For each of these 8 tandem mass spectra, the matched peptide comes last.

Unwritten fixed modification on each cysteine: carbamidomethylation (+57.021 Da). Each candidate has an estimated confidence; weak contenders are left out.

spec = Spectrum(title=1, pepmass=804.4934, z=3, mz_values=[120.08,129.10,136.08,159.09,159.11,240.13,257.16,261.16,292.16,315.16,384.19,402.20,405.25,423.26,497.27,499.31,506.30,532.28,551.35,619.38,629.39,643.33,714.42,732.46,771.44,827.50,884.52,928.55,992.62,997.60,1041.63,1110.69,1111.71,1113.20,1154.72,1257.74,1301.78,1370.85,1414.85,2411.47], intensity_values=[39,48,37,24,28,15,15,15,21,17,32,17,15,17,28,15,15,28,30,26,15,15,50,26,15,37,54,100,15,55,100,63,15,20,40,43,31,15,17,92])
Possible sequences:
* SVQSIQKILLFIITLYKLYK 99%
Share of listed intensity explained: 87%
Peak annotations: imm(F) = 120.08, y1-H2O = 129.10, imm(Y) = 136.08, a2 = 159.11, internal-QK = 257.16, internal-LF = 261.16, y2-H2O = 292.16, b3 = 315.16, b4-H2O = 384.19, b4 = 402.20, y3-H2O = 405.25, y3 = 423.26, b5-H2O = 497.27, b9²⁺ = 499.31, y4 = 551.35, b11²⁺ = 629.39, b6 = 643.33, y5 = 714.42, b7 = 771.44, y6 = 827.50, b8 = 884.52, y7 = 928.55, b9 = 997.60, y8 = 1041.63, b10 = 1110.69, y18²⁺ = 1113.20, y9 = 1154.72, b11 = 1257.74, y10 = 1301.78, b12 = 1370.85, y11 = 1414.85, prec = 2411.47

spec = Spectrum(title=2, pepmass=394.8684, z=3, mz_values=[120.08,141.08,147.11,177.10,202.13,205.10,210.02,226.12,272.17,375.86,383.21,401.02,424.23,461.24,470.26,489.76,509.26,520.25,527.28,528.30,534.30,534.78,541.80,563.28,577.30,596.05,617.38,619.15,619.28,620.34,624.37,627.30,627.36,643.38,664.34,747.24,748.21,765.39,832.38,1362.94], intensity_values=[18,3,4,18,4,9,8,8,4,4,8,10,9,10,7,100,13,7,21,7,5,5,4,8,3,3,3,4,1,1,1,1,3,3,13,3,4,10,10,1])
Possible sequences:
* GFGGVTHGPPEK 99%
Share of listed intensity explained: 62%
Peak annotations: imm(F) = 120.08, y1 = 147.11, a2 = 177.10, b2 = 205.10, y11³⁺ = 375.86, y9²⁺ = 461.24, y4 = 470.26, y10²⁺ = 489.76, y5 = 527.28, y11²⁺ = 563.28, y6 = 664.34, y7 = 765.39

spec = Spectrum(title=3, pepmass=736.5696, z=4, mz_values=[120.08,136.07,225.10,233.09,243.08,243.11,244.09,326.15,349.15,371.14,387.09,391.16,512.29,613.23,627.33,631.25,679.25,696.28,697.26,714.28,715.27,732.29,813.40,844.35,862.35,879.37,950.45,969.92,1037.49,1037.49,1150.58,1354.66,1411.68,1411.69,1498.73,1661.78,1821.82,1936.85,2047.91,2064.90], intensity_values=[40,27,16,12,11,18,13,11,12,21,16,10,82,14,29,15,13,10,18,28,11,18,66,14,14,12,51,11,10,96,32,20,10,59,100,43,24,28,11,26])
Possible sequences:
* EMQNQTFQDCYSGGFLSHWDHLSR 99%
Share of listed intensity explained: 76%
Peak annotations: imm(F) = 120.08, imm(Y) = 136.07, internal-SH = 225.10, a2 = 233.09, internal-QN = 243.11, internal-QD = 244.09, internal-SGGF = 349.15, internal-FQD = 391.16, y4 = 512.29, b5-H2O = 613.23, y5 = 627.33, b5 = 631.25, b6-H2O = 714.28, b6-NH3 = 715.27, b6 = 732.29, y6 = 813.40, b7 = 879.37, y7 = 950.45, y8 = 1037.49, y9 = 1150.58, y11 = 1354.66, y12 = 1411.69, y13 = 1498.73, y14 = 1661.78, y15 = 1821.82, y16 = 1936.85, y17 = 2064.90

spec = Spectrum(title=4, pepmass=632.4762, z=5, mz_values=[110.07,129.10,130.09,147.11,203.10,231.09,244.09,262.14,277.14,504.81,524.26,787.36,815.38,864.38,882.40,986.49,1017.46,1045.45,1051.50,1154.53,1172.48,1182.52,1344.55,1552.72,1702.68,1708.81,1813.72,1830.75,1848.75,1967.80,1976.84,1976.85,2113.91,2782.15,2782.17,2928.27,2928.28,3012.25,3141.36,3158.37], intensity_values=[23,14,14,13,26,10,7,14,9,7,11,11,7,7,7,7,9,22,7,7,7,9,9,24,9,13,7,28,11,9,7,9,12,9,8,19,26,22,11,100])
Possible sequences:
* TEHRPCTYHQCPCNRDREECPLDK 90%
Share of listed intensity explained: 47%
Peak annotations: imm(H) = 110.07, y1-H2O = 129.10, y1-NH3 = 130.09, y1 = 147.11, a2 = 203.10, b2 = 231.09, y2 = 262.14, b4 = 524.26, b7-H2O = 864.38, b7 = 882.40, a8 = 1017.46, b8 = 1045.45, b9 = 1182.52, y14-H2O = 1830.75, y14 = 1848.75, y15 = 1976.84, y16 = 2113.91, y22 = 2928.27, b23 = 3012.25

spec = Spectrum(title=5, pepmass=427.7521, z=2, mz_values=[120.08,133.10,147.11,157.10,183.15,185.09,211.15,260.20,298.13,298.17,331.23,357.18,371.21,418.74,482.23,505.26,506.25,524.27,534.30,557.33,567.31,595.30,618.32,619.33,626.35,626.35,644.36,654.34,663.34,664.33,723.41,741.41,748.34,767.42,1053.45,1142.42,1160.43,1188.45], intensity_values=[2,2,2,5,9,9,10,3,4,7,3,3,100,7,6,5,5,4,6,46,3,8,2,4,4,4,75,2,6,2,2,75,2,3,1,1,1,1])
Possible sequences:
* LPSPEALK 99%
Share of listed intensity explained: 87%
Peak annotations: y1 = 147.11, internal-PS-CO = 157.10, a2 = 183.15, internal-PS = 185.09, b2 = 211.15, y2 = 260.20, b3 = 298.17, y3 = 331.23, y7²⁺ = 371.21, prec-H2O²⁺ = 418.74, internal-PSPEA = 482.23, b5 = 524.27, y5 = 557.33, a6 = 567.31, b6 = 595.30, y6-H2O = 626.35, y6 = 644.36, y7-H2O = 723.41, y7 = 741.41

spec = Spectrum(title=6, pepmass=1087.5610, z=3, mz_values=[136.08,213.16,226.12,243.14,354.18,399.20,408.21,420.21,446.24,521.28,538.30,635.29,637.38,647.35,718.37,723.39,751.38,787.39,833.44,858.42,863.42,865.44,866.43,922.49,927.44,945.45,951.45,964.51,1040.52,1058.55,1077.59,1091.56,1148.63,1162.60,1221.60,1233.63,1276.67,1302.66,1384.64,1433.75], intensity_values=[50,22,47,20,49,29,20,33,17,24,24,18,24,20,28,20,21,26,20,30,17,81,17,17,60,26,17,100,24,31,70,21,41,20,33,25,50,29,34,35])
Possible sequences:
* LVYPPGFM(+15.99)GLAASLYYPQQAIVFAQVSGEK 90%
Share of listed intensity explained: 49%
Peak annotations: imm(Y) = 136.08, b2 = 213.16, internal-PPGF = 399.20, y4 = 420.21, y7 = 718.37, y8 = 865.44, y9 = 964.51, y10 = 1077.59, b10 = 1091.56, y11 = 1148.63, b11 = 1162.60, b12 = 1233.63, y12 = 1276.67, b13-H2O = 1302.66, b14 = 1433.75

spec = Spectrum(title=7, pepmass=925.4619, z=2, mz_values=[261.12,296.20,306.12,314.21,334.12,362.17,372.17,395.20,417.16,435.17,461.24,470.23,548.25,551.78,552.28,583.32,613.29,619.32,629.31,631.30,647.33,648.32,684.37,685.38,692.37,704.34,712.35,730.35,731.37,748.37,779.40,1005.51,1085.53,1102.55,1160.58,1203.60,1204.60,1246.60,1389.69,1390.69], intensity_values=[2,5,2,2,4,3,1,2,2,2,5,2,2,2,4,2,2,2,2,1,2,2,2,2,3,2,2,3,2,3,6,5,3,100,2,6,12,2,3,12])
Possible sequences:
* VTIM(+15.99)WTPPESPVTGYR 99%
Share of listed intensity explained: 76%
Peak annotations: b3-H2O = 296.20, b3 = 314.21, internal-M(+15.99)W = 334.12, internal-TIM(+15.99) = 362.17, y3 = 395.20, internal-M(+15.99)WT-H2O = 417.16, internal-M(+15.99)WT = 435.17, b4 = 461.24, internal-TIM(+15.99)W = 548.25, y10²⁺ = 551.78, a5 = 619.32, b5-H2O = 629.31, b5 = 647.33, b6-CH4SO = 684.37, y6 = 692.37, b6-H2O = 730.35, b6 = 748.37, y7 = 779.40, y9 = 1005.51, y10-NH3 = 1085.53, y10 = 1102.55, y11 = 1203.60, y12 = 1389.69

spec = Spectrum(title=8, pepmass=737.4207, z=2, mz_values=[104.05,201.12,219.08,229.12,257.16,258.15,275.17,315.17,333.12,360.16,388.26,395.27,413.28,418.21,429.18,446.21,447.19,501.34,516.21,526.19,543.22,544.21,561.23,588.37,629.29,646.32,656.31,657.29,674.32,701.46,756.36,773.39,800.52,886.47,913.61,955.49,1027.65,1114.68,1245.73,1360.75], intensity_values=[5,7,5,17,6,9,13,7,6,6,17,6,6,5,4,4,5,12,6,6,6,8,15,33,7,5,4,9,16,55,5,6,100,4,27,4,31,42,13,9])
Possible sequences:
* LDMSNIVLSLIQK 99%
Share of listed intensity explained: 95%
Peak annotations: imm(M) = 104.05, a2 = 201.12, internal-MS = 219.08, b2 = 229.12, y2-H2O = 257.16, y2-NH3 = 258.15, y2 = 275.17, internal-SNI = 315.17, internal-MSN = 333.12, b3 = 360.16, y3 = 388.26, internal-IVLS = 413.28, b4-H2O = 429.18, internal-MSNI = 446.21, b4 = 447.19, y4 = 501.34, b5-H2O = 543.22, b5-NH3 = 544.21, b5 = 561.23, y5 = 588.37, a6 = 646.32, b6-H2O = 656.31, b6-NH3 = 657.29, b6 = 674.32, y6 = 701.46, b7-NH3 = 756.36, b7 = 773.39, y7 = 800.52, b8 = 886.47, y8 = 913.61, b9-H2O = 955.49, y9 = 1027.65, y10 = 1114.68, y11 = 1245.73, y12 = 1360.75

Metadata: The analysed material came from Sus scrofa domesticus. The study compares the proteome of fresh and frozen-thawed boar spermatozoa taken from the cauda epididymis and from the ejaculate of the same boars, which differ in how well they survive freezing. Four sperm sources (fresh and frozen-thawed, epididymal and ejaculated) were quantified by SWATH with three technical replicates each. The sample: material: spermatozoa. Proteins were proteolysed with trypsin. The peptides were measured on TripleTOF 5600.